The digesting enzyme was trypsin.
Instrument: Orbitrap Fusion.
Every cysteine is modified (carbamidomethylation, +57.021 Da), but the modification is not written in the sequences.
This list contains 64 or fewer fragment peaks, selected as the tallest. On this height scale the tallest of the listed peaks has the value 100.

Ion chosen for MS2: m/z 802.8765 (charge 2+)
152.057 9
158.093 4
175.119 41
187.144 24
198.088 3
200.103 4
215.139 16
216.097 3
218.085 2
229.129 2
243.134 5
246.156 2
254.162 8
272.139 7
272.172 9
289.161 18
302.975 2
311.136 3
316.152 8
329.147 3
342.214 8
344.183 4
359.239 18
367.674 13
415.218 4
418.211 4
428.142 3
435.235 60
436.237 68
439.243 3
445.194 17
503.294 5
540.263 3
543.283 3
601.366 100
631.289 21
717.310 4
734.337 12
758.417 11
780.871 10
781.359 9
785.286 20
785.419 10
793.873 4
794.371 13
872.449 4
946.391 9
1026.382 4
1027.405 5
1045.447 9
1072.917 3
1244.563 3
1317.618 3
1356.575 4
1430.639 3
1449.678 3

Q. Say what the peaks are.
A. y1 +R (175.119), y2 +N (289.161), y3 +E (418.211), y5 +CR (734.337), y10²⁺ (631.289), b2 +TL (215.139), b3 +E (344.183), b4 +A (415.218), b5 +Q (543.283), b12 (1430.639), y1-NH3 (158.093), y2-NH3 (272.139), y5-NH3 (717.310), y7-NH3 (946.391), y8-NH3 (1045.447), y10-NH3 (1244.563), a2 (187.144), parent-H2O²⁺ (793.873), parent-NH3²⁺ (794.371), internal EAQ-H2O (311.136), internal EAQ (329.147)

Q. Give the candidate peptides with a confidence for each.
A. TLEAQVNDCRENR, probability 99%

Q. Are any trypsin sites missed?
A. It contains 1, located after R10.

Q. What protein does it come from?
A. SoxAX cytochrome complex subunit A (soxA, Q5LUQ7, Ruegeria pomeroyi), residues 128 to 140.